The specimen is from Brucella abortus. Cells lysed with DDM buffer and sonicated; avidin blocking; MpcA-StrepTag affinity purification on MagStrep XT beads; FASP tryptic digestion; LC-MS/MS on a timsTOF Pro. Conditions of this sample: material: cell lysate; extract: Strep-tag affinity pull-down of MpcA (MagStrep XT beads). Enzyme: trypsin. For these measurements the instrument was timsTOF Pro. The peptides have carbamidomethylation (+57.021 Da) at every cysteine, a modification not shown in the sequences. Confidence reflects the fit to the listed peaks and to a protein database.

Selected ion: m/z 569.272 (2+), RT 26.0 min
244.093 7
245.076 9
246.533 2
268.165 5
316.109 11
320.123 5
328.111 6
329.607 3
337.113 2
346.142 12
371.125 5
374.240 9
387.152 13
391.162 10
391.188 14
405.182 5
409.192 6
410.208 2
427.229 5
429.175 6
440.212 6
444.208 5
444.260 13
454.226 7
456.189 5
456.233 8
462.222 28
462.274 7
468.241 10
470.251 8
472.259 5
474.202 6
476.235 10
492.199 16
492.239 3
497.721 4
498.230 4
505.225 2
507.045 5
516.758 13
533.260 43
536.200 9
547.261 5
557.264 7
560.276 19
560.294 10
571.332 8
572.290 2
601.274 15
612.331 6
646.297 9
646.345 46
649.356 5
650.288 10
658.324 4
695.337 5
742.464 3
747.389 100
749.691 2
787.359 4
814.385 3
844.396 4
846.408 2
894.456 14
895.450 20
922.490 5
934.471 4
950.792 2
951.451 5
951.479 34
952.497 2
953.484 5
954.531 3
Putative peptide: DAGFTIAADEK (prob. 99%)
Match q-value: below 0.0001
Protein's organism: Brucella abortus
Residues whose order the peaks leave open: D1-A2, D9-K11
Marked peaks:
244.093  b3
245.076  internal-DE
387.152  internal-AADE
391.162  b4
391.188  y3
444.208  y4-H2O
462.222  y4
474.202  b5-H2O
476.235  y9(2+)
492.199  b5
533.260  y5
560.276  parent-H2O(2+)
646.345  y6
658.324  b7-H2O
747.389  y7
844.396  b9-H2O
894.456  y8
951.479  y9